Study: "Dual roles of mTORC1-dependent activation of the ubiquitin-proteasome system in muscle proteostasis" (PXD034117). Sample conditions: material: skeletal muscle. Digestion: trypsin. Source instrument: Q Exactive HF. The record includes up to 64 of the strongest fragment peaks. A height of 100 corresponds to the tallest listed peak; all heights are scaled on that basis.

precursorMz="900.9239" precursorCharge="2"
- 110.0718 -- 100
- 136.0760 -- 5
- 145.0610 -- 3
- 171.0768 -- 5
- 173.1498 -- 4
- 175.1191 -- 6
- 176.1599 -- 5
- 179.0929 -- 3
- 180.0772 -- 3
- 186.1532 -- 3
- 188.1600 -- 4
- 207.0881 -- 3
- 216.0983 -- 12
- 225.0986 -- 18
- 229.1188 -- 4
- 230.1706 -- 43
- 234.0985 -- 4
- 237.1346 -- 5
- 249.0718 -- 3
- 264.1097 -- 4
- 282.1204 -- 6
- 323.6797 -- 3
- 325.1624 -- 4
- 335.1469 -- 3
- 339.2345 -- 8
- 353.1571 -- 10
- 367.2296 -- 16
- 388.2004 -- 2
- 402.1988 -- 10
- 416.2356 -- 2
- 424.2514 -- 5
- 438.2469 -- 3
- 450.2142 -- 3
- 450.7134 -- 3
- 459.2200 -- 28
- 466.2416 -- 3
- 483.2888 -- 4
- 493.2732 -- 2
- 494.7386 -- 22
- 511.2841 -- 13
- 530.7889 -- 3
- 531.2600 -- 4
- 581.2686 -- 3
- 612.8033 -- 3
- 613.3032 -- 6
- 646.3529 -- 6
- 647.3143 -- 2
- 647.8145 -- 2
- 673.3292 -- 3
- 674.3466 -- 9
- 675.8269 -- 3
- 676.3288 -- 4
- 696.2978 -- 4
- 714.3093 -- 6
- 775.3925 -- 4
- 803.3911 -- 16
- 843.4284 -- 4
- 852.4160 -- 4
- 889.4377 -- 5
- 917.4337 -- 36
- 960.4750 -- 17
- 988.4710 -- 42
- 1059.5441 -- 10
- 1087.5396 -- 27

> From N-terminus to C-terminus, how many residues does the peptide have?
15 residues.

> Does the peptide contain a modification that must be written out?
Yes. To be listed: a TMT 6/10/11-plex tag on the N-terminus.

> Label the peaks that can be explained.
- 249.0718: y2
- 714.3093: y7
- 367.2296: b1
- 424.2514: b2
- 511.2841: b3
- 674.3466: b4
- 803.3911: b5
- 917.4337: b6
- 988.4710: b7
- 494.7386: b7 2+
- 1087.5396: b8
- 612.8033: b9 2+
- 696.2978: y7-H2O
- 493.2732: b3-H2O
- 647.3143: b10-H2O 2+
- 675.8269: b11-H2O 2+
- 339.2345: a1
- 483.2888: a3
- 646.3529: a4
- 775.3925: a5
- 889.4377: a6
- 960.4750: a7
- 1059.5441: a8
- 145.0610: int. GS
- 207.0881: int. HS-H2O
- 216.0983: int. SGA
- 225.0986: int. HS
- 229.1188: int. LD
- 237.1346: int. VH
- 264.1097: int. HSG-H2O
- 282.1204: int. HSG
- 353.1571: int. HSGA
- 110.0718: immonium H
- 136.0760: immonium Y
- 230.1706: cleaved tag
- 647.8145: b10-H2O 2+ isotope
- 676.3288: b11-H2O 2+ isotope

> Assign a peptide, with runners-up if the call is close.
  (+229.16)-HGSYENAVHSGALDD	0.99

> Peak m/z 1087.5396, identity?
The ion observed at m/z 1087.5396 is b8. It represents the first 8 residues (HGSYENAV), charge 1+.

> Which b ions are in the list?
b1, b2, b3, b4, b5, b6, b7, b8 and b9.

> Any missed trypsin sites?
The peptide contains none.